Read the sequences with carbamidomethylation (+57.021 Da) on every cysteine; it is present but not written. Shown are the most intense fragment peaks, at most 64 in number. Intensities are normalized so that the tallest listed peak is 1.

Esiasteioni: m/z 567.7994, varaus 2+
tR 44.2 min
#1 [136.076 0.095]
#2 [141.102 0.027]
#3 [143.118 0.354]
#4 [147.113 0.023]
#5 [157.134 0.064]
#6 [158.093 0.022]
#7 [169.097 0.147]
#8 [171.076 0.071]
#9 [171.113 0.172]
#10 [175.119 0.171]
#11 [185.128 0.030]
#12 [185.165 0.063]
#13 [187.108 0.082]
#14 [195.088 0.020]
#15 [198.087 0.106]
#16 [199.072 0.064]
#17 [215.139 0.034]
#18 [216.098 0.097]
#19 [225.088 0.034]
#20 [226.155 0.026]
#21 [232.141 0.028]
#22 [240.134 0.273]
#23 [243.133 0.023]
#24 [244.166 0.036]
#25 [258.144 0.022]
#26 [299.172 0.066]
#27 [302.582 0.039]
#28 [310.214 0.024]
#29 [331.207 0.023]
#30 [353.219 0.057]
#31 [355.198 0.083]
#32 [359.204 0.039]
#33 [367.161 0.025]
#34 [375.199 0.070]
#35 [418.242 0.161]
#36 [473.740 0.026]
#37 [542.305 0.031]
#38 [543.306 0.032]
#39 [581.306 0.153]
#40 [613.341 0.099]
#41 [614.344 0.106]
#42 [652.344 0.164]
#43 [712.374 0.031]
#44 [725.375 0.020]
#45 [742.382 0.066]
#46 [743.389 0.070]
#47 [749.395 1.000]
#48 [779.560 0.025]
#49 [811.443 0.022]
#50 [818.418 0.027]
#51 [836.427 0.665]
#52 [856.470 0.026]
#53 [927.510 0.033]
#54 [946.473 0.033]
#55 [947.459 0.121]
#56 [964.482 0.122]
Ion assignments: 136.076: Imm-Y | 141.102: PA-CO internal | 143.118: a2 | 158.093: y1-NH3 | 169.097: PA internal | 171.113: b2 | 175.119: y1 | 187.108: SV internal | 198.087: QS-H2O internal | 216.098: QS internal | 232.141: y2 | 299.172: b3 | 331.207: y3 | 375.199: y7^2 | 418.242: y4 | 473.740: y9-H2O^2 | 581.306: y5 | 652.344: y6 | 749.395: y7 | 818.418: y8-H2O | 836.427: y8 | 946.473: y9-H2O | 947.459: y9-NH3 | 964.482: y9
Top candidate: GLQSPAYSVGR
Confidence: secure
Modified residues: none | Precursor mass error: +1.2 ppm | Explained intensity: 71% | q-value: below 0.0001 | Protein: Choline monooxygenase, chloroplastic (KK1_025508, A0A151SCL4) | Protein positions: 384-394 | Organism: Cajanus cajan | Residues whose order the peaks leave open: G1-L2

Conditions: This sample is of Cajanus cajan origin. Sample details: material: leaf. enzyme=trypsin. Run on Q Exactive HF.